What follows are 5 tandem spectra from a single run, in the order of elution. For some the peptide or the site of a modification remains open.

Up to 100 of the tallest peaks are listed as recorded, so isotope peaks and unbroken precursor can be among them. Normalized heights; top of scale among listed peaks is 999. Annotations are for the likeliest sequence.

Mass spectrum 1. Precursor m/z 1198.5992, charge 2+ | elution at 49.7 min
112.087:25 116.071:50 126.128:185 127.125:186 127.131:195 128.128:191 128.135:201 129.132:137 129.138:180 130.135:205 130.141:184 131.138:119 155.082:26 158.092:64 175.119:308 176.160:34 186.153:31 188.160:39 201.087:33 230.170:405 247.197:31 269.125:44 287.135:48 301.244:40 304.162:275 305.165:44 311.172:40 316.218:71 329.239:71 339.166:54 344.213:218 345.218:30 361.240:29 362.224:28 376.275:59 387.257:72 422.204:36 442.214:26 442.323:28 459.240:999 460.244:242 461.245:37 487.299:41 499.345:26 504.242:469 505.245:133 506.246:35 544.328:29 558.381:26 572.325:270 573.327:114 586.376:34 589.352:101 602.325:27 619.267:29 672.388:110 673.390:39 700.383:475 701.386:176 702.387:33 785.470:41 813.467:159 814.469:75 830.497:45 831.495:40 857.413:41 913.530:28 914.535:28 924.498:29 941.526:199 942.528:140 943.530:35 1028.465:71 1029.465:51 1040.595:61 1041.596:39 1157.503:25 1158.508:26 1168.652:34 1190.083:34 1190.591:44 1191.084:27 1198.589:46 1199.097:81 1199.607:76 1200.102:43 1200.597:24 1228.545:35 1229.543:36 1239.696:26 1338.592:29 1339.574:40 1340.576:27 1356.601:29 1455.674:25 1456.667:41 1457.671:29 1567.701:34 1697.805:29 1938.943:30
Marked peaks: Imm-R-NH3 = 112.087; tag reporter = 126.128; tag reporter = 127.125; tag reporter = 127.131; tag reporter = 128.128; tag reporter = 128.135; tag reporter = 129.132; tag reporter = 129.138; tag reporter = 130.135; tag reporter = 130.141; tag reporter = 131.138; y_1-NH3 = 158.092; y_1 = 175.119; int(AE) = 201.087; intact tag = 230.170; y_2-NH3 = 287.135; y_2 = 304.162; y_2 iso1 = 305.165; a_1 = 316.218; int(AD[-18.0106]GL) = 339.166; b_1 = 344.213; b_1 iso1 = 345.218; b_2-NH3 = 442.214; b_2 = 459.240; b_2 iso1 = 460.244; b_2 iso2 = 461.245; y_4 = 504.242; y_4 iso1 = 505.245; y_4 iso2 = 506.246; a_3 = 544.328; b_3 = 572.325; b_3 iso1 = 573.327; y_5 = 619.267; a_4 = 672.388; a_4 iso1 = 673.390; b_4 = 700.383; b_4 iso1 = 701.386; b_4 iso2 = 702.387; a_5 = 785.470; b_5 = 813.467; b_5 iso1 = 814.469; a_6 = 913.530; a_6 iso1 = 914.535; b_6-NH3 = 924.498; b_6 = 941.526; b_6 iso1 = 942.528; b_6 iso2 = 943.530; y_10 = 1028.465; y_10 iso1 = 1029.465; b_7 = 1040.595; b_7 iso1 = 1041.596; y_11 = 1157.503; y_11 iso1 = 1158.508; b_8 = 1168.652; prec-NH3++ = 1190.083; prec-NH3++ iso1 = 1190.591; prec-NH3++ iso2 = 1191.084; y_12 = 1228.545; y_12 iso1 = 1229.543; b_9 = 1239.696; y_13-H2O = 1338.592; y_13-NH3 = 1339.574; y_13-NH3 iso1 = 1340.576; y_13 = 1356.601; y_14 = 1455.674; y_14 iso1 = 1456.667; y_14 iso2 = 1457.671
Sequence: [+229.1629]-NDLQLQVQAEAD[-18.0106]GLADAEER (80%)

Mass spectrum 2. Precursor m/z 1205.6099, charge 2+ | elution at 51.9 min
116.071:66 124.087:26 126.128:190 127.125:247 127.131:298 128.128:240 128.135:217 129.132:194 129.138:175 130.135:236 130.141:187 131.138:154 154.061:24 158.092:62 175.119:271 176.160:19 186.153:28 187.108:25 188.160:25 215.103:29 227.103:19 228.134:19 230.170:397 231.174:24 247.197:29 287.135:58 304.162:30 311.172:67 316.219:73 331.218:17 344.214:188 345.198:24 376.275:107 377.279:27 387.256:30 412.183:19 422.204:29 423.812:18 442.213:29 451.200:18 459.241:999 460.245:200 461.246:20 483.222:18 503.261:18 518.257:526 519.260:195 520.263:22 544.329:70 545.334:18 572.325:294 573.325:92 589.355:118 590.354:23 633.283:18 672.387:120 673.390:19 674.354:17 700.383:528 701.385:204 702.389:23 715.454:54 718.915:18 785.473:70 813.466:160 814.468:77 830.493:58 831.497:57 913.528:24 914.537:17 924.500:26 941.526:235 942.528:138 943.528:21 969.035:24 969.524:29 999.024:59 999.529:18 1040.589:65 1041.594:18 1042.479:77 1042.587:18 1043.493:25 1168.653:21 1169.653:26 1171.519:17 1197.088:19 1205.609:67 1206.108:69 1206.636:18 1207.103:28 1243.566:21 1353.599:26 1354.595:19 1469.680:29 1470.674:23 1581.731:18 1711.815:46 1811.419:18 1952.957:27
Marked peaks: tag reporter = 126.128; tag reporter = 127.125; tag reporter = 127.131; tag reporter = 128.128; tag reporter = 128.135; tag reporter = 129.132; tag reporter = 129.138; tag reporter = 130.135; tag reporter = 130.141; tag reporter = 131.138; y_1-NH3 = 158.092; y_1 = 175.119; int(QV) = 228.134; intact tag = 230.170; intact tag iso1 = 231.174; y_2-NH3 = 287.135; y_2 = 304.162; a_1 = 316.219; b_1 = 344.214; b_2-NH3 = 442.213; b_2 = 459.241; b_2 iso1 = 460.245; b_2 iso2 = 461.246; a_3 = 544.329; a_3 iso1 = 545.334; b_3 = 572.325; b_3 iso1 = 573.325; a_4 = 672.387; a_4 iso1 = 673.390; b_4 = 700.383; b_4 iso1 = 701.385; b_4 iso2 = 702.389; a_5 = 785.473; b_5 = 813.466; b_5 iso1 = 814.468; a_6 = 913.528; a_6 iso1 = 914.537; b_6-NH3 = 924.500; b_6 = 941.526; b_6 iso1 = 942.528; b_6 iso2 = 943.528; b_7 = 1040.589; b_7 iso1 = 1041.594; y_10 = 1042.479; b_8 = 1168.653; b_8 iso1 = 1169.653; y_11 = 1171.519; prec-NH3++ = 1197.088; prec++ = 1205.609; prec++ iso1 = 1206.108; y_13-NH3 = 1353.599; y_13-NH3 iso1 = 1354.595; y_14 = 1469.680; y_14 iso1 = 1470.674
Sequence: [+229.1629]-NDLQLQVQAEAEGLAD[-18.0106]AEER (65%); else [+229.1629]-NDLQLQVQAEAE[-18.0106]GLADAEER (10%); else [+229.1629]-NDLQLQVQAEAEGLADAE[-18.0106]ER (10%)
These differ only in where the modification sits.

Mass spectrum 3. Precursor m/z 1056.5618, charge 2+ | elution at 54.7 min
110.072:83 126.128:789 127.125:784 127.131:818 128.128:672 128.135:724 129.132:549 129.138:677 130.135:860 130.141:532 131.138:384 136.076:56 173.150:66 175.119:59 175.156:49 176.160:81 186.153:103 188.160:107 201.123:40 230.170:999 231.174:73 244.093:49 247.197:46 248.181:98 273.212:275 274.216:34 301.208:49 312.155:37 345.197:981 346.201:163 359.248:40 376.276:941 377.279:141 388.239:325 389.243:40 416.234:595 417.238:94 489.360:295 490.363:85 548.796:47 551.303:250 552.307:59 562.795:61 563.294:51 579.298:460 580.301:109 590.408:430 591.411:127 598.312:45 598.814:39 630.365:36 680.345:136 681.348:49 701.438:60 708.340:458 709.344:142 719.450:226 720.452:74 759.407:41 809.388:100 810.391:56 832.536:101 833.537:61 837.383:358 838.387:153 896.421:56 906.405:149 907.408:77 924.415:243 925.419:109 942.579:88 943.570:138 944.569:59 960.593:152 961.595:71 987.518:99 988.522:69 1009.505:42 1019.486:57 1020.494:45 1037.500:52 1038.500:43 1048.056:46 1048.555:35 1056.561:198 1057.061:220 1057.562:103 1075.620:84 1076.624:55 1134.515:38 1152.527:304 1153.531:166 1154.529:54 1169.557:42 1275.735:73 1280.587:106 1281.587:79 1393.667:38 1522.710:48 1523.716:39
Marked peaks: tag reporter = 126.128; tag reporter = 127.125; tag reporter = 127.131; tag reporter = 128.128; tag reporter = 128.135; tag reporter = 129.132; tag reporter = 129.138; tag reporter = 130.135; tag reporter = 130.141; tag reporter = 131.138; Imm-Y = 136.076; int(SL) = 201.123; intact tag = 230.170; intact tag iso1 = 231.174; int(DQ) = 244.093; b_1 = 345.197; b_1 iso1 = 346.201; y_1-NH3 = 359.248; y_1 = 376.276; y_1 iso1 = 377.279; a_2 = 388.239; a_2 iso1 = 389.243; b_2 = 416.234; b_2 iso1 = 417.238; y_2 = 489.360; y_2 iso1 = 490.363; a_3 = 551.303; a_3 iso1 = 552.307; b_3 = 579.298; b_3 iso1 = 580.301; y_3 = 590.408; y_3 iso1 = 591.411; a_4 = 680.345; a_4 iso1 = 681.348; y_4-H2O = 701.438; b_4 = 708.340; b_4 iso1 = 709.344; y_4 = 719.450; y_4 iso1 = 720.452; a_5 = 809.388; a_5 iso1 = 810.391; y_5 = 832.536; y_5 iso1 = 833.537; b_5 = 837.383; b_5 iso1 = 838.387; a_6 = 896.421; b_6-H2O = 906.405; b_6-H2O iso1 = 907.408; b_6 = 924.415; b_6 iso1 = 925.419; y_6-H2O = 942.579; y_6-NH3 = 943.570; y_6-NH3 iso1 = 944.569; y_6 = 960.593; y_6 iso1 = 961.595; a_7 = 1009.505; b_7-H2O = 1019.486; b_7-H2O iso1 = 1020.494; b_7 = 1037.500; b_7 iso1 = 1038.500; prec++ = 1056.561; prec++ iso1 = 1057.061; prec++ iso2 = 1057.562; y_7 = 1075.620; y_7 iso1 = 1076.624; b_8-H2O = 1134.515; b_8 = 1152.527; b_8 iso1 = 1153.531; b_8 iso2 = 1154.529; y_9 = 1275.735; b_9 = 1280.587; b_9 iso1 = 1281.587; b_10 = 1393.667; b_11 = 1522.710; b_11 iso1 = 1523.716
Sequence: [+229.1629]-N[+0.9840]AYEESLDQLETLK[+229.1629] (99%)
Chemical formula: C87[13C]8H152N18[15N]2O33; Intensity explained: 91%

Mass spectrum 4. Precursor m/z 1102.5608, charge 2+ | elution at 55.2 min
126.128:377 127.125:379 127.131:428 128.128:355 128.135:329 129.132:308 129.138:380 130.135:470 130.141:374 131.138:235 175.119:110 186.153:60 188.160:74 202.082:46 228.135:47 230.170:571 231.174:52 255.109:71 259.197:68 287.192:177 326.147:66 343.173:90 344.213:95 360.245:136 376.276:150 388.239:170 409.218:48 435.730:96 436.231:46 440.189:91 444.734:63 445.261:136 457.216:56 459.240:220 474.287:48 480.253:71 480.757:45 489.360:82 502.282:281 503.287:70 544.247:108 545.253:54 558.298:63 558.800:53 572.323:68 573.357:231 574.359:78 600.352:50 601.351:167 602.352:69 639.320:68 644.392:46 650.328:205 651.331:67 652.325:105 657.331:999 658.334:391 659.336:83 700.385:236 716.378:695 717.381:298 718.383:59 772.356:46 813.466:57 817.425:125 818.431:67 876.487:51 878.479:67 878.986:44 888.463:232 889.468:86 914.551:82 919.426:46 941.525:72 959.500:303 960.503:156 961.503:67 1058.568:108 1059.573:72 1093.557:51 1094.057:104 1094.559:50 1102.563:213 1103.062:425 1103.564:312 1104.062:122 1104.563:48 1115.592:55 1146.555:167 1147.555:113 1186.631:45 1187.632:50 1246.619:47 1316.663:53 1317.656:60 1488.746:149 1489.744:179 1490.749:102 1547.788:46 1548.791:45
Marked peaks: tag reporter = 126.128; tag reporter = 127.125; tag reporter = 127.131; tag reporter = 128.128; tag reporter = 128.135; tag reporter = 129.132; tag reporter = 129.138; tag reporter = 130.135; tag reporter = 130.141; tag reporter = 131.138; y_1 = 175.119; int(SN) = 202.082; int(AVG) = 228.135; intact tag = 230.170; intact tag iso1 = 231.174; y_2-NH3 = 255.109; a_1 = 259.197; b_1 = 287.192; y_3-NH3 = 326.147; y_3 = 343.173; a_2 = 360.245; b_2 = 388.239; y_4-NH3 = 440.189; b_3 = 445.261; y_4 = 457.216; a_4 = 474.287; b_4 = 502.282; b_4 iso1 = 503.287; y_5 = 544.247; y_5 iso1 = 545.253; a_5 = 573.357; a_5 iso1 = 574.359; b_5 = 601.351; b_5 iso1 = 602.352; y_6-H2O = 639.320; y_6 = 657.331; y_6 iso1 = 658.334; y_6 iso2 = 659.336; b_6 = 716.378; b_6 iso1 = 717.381; b_6 iso2 = 718.383; y_7 = 772.356; b_7 = 817.425; b_7 iso1 = 818.431; b_8 = 888.463; b_8 iso1 = 889.468; y_8 = 919.426; b_9 = 959.500; b_9 iso1 = 960.503; b_9 iso2 = 961.503; b_10 = 1058.568; b_10 iso1 = 1059.573; prec-H2O++ = 1093.557; prec-NH3++ = 1094.057; prec-NH3++ iso1 = 1094.559; prec++ = 1102.563; prec++ iso1 = 1103.062; prec++ iso2 = 1103.564; prec++ iso3 = 1104.062; b_11 = 1115.592; y_11 = 1146.555; y_11 iso1 = 1147.555; b_12 = 1186.631; b_12 iso1 = 1187.632; y_13 = 1316.663; y_13 iso1 = 1317.656; y_15 = 1488.746; y_15 iso1 = 1489.744; y_15 iso2 = 1490.749; b_15 = 1547.788; b_15 iso1 = 1548.791
Sequence: [+229.1629]-GTGGVDTAAVGAVFDISNAD[-18.0106]R (85%)
Chemical formula: C91[13C]4H151N26[15N]O33; Intensity explained: 84%

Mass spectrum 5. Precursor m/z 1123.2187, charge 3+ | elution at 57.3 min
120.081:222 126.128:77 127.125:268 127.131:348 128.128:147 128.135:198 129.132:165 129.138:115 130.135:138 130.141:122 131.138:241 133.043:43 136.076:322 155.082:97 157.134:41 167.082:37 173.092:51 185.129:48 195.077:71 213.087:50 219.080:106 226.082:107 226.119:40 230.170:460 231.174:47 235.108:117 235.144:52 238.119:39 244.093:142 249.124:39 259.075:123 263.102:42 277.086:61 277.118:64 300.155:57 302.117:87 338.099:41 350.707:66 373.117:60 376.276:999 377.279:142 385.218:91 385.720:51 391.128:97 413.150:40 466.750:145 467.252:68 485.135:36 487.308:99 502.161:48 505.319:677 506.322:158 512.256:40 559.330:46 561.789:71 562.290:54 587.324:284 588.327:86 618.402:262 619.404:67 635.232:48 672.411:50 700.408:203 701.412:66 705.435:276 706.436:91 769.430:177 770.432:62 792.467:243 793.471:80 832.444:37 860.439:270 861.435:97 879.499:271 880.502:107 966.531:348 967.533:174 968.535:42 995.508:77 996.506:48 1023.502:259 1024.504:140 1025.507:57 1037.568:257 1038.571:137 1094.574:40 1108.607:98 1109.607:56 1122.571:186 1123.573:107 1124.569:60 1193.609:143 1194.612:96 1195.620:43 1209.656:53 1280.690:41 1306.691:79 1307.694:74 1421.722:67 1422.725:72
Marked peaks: Imm-F = 120.081; tag reporter = 126.128; tag reporter = 127.125; tag reporter = 127.131; tag reporter = 128.128; tag reporter = 128.135; tag reporter = 129.132; tag reporter = 129.138; tag reporter = 130.135; tag reporter = 130.141; tag reporter = 131.138; Imm-C(cam) = 133.043; Imm-Y = 136.076; int(AT-H2O) = 155.082; int(AL-CO) = 157.134; int(AT) = 173.092; int(AL) = 185.129; int(M[+15.9949]A) = 219.080; int(EN-H2O) = 226.082; intact tag = 230.170; intact tag iso1 = 231.174; int(DF-CO) = 235.108; int(EN) = 244.093; int(FE-CO) = 249.124; int(EM[+15.9949]-H2O) = 259.075; int(DF) = 263.102; int(EM[+15.9949]) = 277.086; int(FE) = 277.118; int(ALD) = 300.155; b_3++ = 350.707; int(NEM[+15.9949]-H2O) = 373.117; y_1 = 376.276; y_1 iso1 = 377.279; int(NEM[+15.9949]) = 391.128; y_2-H2O = 487.308; y_2 = 505.319; y_2 iso1 = 506.322; b_5++ = 512.256; a_2 = 559.330; b_6++ = 561.789; b_6++ iso1 = 562.290; b_2 = 587.324; b_2 iso1 = 588.327; y_3 = 618.402; y_3 iso1 = 619.404; a_3 = 672.411; b_3 = 700.408; b_3 iso1 = 701.412; y_4 = 705.435; y_4 iso1 = 706.436; y_5 = 792.467; y_5 iso1 = 793.471; a_4 = 832.444; b_4 = 860.439; b_4 iso1 = 861.435; y_6 = 879.499; y_6 iso1 = 880.502; y_7 = 966.531; y_7 iso1 = 967.533; y_7 iso2 = 968.535; a_5 = 995.508; a_5 iso1 = 996.506; b_5 = 1023.502; b_5 iso1 = 1024.504; b_5 iso2 = 1025.507; y_8 = 1037.568; y_8 iso1 = 1038.571; y_9 = 1108.607; y_9 iso1 = 1109.607; b_7 = 1193.609; b_7 iso1 = 1194.612; b_7 iso2 = 1195.620; y_10 = 1209.656; y_11 = 1280.690; b_8 = 1306.691; b_8 iso1 = 1307.694; b_9 = 1421.722; b_9 iso1 = 1422.725
Sequence: [+229.1629]-EK[+100.0160]LC[+57.0215]YVALDFENEM[+15.9949]ATAASSSSLEK[+229.1629] (90%)
Chemical formula: C139[13C]8H233N31[15N]2O52S2; Intensity explained: 88%

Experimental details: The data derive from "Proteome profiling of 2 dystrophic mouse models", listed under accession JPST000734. Source species: Mus musculus. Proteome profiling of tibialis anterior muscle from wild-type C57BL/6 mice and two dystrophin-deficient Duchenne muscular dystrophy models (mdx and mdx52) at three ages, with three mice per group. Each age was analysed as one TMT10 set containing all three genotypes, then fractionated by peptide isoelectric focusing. The protease used was trypsin. Spectra were recorded on Q Exactive using HCD fragmentation.